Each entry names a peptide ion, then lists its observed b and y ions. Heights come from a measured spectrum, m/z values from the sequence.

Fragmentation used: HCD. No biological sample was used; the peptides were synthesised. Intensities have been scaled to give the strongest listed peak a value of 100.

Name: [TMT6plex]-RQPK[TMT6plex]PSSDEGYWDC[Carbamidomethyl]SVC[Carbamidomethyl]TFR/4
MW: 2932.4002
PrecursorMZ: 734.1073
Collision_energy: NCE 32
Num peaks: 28
175.119 12 y1
322.187 5 y2
423.235 10 y3
452.266 32 b8^3
465.202 5 y7^2
484.824 2 b4^2
495.280 10 b9^3
514.288 15 b10^3
568.642 45 b11^3
583.266 38 y4
615.755 5 y9^2
630.669 22 b12^3
669.011 100 b13^3
677.896 25 b8^2
682.334 25 y5
722.354 22 b14^3
742.417 12 b9^2
751.365 15 b15^3
769.366 45 y6
770.928 52 b10^2
852.459 77 b11^2
920.437 5 b19^3
929.397 45 y7
945.499 10 b12^2
1003.013 27 b13^2
1044.424 65 y8
1126.544 2 b15^2
1230.503 15 y9

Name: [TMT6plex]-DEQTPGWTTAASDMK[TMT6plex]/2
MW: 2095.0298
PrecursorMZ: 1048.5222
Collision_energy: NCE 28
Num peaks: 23
345.197 21 b1
376.276 18 y1
474.240 18 b2
507.316 87 y2
602.298 36 b3
622.343 8 y3
703.346 100 b4
709.375 17 y4
780.412 17 y5
851.449 14 y6
857.420 7 b6
952.497 18 y7
1043.500 17 b7
1053.545 28 y8
1144.547 11 b8
1245.595 7 b9
1296.646 7 y10
1316.632 6 b10
1387.669 12 b11
1393.698 80 y11
1494.746 11 y12
1589.728 23 b13
1622.805 5 y13

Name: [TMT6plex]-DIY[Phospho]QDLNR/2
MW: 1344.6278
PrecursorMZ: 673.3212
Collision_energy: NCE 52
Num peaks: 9
175.119 57 y1
289.162 9 y2
345.197 100 b1
402.246 28 y3
458.281 32 b2
517.273 3 y4
701.311 6 b3
829.369 1 b4
944.396 3 b5

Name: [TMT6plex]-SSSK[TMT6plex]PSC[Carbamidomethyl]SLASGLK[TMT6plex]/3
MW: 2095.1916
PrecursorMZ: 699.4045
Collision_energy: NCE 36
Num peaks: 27
317.202 20 b1
376.276 91 y1
404.234 12 b2
424.766 52 b4^2
489.360 15 y2
491.266 10 b3
516.808 20 b6^2
546.381 51 y3
596.823 32 b7^2
633.413 100 y4
640.339 94 b8^2
696.881 84 b9^2
704.450 89 y5
732.400 81 b10^2
775.916 38 b11^2
803.474 12 y11^2
804.427 36 b12^2
817.534 27 y6
846.990 19 y12^2
848.524 20 b4
860.969 29 b13^2
890.506 37 y13^2
904.567 25 y7
1064.597 16 y8
1151.629 12 y9
1248.682 67 y10
1392.756 6 b9

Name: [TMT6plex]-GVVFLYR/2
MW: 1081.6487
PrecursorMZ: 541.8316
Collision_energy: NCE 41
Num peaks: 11
175.119 76 y1
287.192 18 b1
338.182 10 y2
386.260 45 b2
451.266 5 y3
485.328 91 b3
598.335 9 y4
632.397 100 b4
697.403 9 y5
745.481 26 b5
796.472 3 y6

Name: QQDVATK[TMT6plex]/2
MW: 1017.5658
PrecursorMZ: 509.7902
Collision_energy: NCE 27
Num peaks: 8
257.124 11 b2
372.151 5 b3
376.276 22 y1
471.220 7 b4
477.323 58 y2
548.361 100 y3
647.429 11 y4
762.456 32 y5

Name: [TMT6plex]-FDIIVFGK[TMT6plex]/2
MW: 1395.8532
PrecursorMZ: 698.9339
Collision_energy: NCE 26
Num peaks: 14
376.276 70 y1
377.239 23 b1
433.297 24 y2
492.266 100 b2
580.366 58 y3
605.350 60 b3
679.434 49 y4
718.434 45 b4
792.518 49 y5
817.502 32 b5
905.602 84 y6
964.570 16 b6
1020.629 31 y7
1021.592 29 b7